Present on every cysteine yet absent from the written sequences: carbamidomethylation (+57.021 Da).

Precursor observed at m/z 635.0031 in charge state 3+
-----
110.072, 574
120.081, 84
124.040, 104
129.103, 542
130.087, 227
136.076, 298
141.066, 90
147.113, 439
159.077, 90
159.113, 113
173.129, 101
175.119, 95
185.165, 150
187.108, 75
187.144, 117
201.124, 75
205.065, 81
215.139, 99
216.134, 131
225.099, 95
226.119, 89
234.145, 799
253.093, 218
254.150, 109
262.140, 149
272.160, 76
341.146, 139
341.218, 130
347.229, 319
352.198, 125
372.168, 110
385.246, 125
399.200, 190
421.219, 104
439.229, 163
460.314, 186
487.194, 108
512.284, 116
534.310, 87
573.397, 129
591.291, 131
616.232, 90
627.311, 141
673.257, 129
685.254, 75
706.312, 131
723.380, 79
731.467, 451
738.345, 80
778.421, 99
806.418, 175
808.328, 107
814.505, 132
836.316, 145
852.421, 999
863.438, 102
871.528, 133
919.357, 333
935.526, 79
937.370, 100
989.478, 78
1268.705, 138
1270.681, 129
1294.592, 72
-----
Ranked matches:
1) LTHSLGGGTGSGM(ox)GTLLISK - 65%
2) LTHSLGGGTGSGM(ox)GTLLLSK - 35%
Measured neutral mass: 1901.987 Da
Peak annotations, assuming the first: 147.113 (y1), 234.145 (y2), 347.229 (y3), 460.314 (y4), 573.397 (y5), 731.467 (y7), 935.526 (y9), 215.139 (b2), 352.198 (b3), 439.229 (b4), 723.380 (b8), 129.103 (y1-H2O), 130.087 (y1-NH3), 216.134 (y2-H2O), 814.505 (y8-CH4SO), 871.528 (y9-CH4SO), 421.219 (b4-H2O), 806.418 (b9-H2O), 863.438 (b10-H2O), 187.144 (a2), 254.150 (int(GTL-H2O)), 272.160 (int(GTL)), 385.246 (int(GTLL)), 110.072 (imm(H))

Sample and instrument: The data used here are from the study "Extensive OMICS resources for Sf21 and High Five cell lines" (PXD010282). Organisms in this study: Spodoptera frugiperda and Trichoplusia ni. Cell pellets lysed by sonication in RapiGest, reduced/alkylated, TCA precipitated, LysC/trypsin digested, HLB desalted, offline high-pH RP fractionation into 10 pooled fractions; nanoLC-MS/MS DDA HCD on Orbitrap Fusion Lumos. Conditions of this sample: strain: Sf21; material: cells; extract: tryptic peptides, high pH reversed-phase prefractionated; method: MaxQuant Andromeda peak list, HCD FTMS. Proteins were subjected to digestion with trypsin. Processing: isotope clusters collapsed and converted to charge 1; other peaks left as measured.